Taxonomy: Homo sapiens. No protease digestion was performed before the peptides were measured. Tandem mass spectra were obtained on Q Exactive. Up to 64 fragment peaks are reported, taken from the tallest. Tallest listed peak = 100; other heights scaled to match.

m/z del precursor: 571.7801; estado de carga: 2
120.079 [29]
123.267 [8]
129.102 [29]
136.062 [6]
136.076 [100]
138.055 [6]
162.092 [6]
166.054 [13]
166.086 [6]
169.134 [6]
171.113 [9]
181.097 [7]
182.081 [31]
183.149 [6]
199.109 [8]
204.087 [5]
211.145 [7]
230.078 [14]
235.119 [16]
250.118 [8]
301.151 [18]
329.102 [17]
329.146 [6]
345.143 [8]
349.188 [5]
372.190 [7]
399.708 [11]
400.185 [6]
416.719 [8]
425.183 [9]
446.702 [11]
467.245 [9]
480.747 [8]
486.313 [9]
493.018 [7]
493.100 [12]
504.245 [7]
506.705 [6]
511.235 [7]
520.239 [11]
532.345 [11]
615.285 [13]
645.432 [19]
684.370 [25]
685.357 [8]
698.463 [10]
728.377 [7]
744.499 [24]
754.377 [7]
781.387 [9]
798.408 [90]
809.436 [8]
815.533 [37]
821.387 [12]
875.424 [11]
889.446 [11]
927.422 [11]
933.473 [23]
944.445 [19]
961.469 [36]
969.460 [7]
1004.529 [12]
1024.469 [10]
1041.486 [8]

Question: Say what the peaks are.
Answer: 182.081: y1, 345.143: y2, 944.445: y7, 1041.486: y8, 199.109: b2, 684.370: b6, 798.408: b7, 399.708: b7 2+, 961.469: b8, 927.422: y7-NH3, 1024.469: y8-NH3, 181.097: b2-H2O, 781.387: b7-NH3, 171.113: a2, 933.473: a8, 520.239: int(LENY), 136.076: immonium Y

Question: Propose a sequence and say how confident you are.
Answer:
1. TPSRLENYY, probability 99%

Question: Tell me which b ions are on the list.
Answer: b2, b6, b7 and b8.

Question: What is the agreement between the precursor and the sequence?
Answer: Computed m/z 571.7775, giving +4.6 ppm error.